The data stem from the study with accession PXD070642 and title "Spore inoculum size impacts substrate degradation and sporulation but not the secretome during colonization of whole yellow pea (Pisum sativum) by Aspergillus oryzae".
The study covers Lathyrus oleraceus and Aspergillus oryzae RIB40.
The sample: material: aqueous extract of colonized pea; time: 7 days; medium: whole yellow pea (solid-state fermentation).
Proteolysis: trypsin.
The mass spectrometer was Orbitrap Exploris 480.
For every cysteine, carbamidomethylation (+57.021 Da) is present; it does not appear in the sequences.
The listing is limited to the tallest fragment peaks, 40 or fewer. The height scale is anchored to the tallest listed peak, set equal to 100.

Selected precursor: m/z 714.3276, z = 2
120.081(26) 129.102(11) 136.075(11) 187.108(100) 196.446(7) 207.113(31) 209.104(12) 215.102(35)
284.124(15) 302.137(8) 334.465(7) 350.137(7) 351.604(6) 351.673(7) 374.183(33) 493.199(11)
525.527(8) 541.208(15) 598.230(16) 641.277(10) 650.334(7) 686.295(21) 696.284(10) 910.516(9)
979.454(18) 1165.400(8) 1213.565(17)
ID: DVSFDDVYIHAF
P(correct): 0.85
Modified residues: none; Formula: C67H90N14O21; Organism: Aspergillus oryzae; Peptide ends: one end was not made by the enzyme
Matched peaks:
- 187.108: a2
- 215.102: b2
- 374.183: y3
- 120.081: imm. F
- 979.454: y8
- 1213.565: y10
- 284.124: b3-H2O
- 209.104: int HA
- 136.075: imm. Y
- 302.137: b3
- 650.334: y5
- 350.137: int SFD